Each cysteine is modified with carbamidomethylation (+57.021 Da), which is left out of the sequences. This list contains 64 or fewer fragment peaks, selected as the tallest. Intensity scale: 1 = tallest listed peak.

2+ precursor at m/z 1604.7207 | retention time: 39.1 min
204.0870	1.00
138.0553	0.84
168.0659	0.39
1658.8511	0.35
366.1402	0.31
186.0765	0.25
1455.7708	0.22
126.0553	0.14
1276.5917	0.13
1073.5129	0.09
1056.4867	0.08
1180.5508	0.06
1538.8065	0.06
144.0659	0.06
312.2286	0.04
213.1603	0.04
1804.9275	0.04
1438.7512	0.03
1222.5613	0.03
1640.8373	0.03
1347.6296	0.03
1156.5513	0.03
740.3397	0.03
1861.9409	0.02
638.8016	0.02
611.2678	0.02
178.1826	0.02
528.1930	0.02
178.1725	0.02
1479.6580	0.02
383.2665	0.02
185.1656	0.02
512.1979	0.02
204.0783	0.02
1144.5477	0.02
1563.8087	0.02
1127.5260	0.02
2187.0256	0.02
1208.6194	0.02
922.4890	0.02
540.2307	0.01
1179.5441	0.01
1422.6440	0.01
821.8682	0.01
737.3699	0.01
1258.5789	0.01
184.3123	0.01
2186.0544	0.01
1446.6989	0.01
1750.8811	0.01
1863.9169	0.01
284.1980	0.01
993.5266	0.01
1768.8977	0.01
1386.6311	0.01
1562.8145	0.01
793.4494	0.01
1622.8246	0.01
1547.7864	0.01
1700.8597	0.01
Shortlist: {"VLVAPPSEEANTTK plus an N-glycan near 1753 Da; its composition is open": 0.90}
Measured neutral mass: 3207.427 Da
Fragment matches: HexNAc fragment 138.0553, HexNAc fragment 144.0659, HexNAc-2H2O 168.0659, a(2) 185.1656, HexNAc-H2O 186.0765, HexNAc 204.0870, b(2) 213.1603, int(LVA) 284.1980, b(3) 312.2286, HexHexNAc 366.1402, b(4) 383.2665, HexHexNAcFuc 512.1979, Hex2HexNAc 528.1930, int(PPSEE) 540.2307, int(PPSEEA) 611.2678, b(8) 793.4494, b(9) 922.4890, b(10) 993.5266, y(10)-NH3 1056.4867, y(10) 1073.5129, y(11)-NH3 1127.5260, y(11) 1144.5477, b(12) 1208.6194, Y0 1455.7708, Y1 1658.8511, Y2 1861.9409, Y4 2186.0544

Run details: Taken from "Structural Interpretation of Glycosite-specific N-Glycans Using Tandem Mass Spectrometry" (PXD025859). Experimental condition: organism: Mus musculus; material: brain; treatment: untreated; extract: MAX glycopeptide enrichment. Peptides were generated by digestion with trypsin. Data were collected with HCD fragmentation on Orbitrap Fusion Lumos.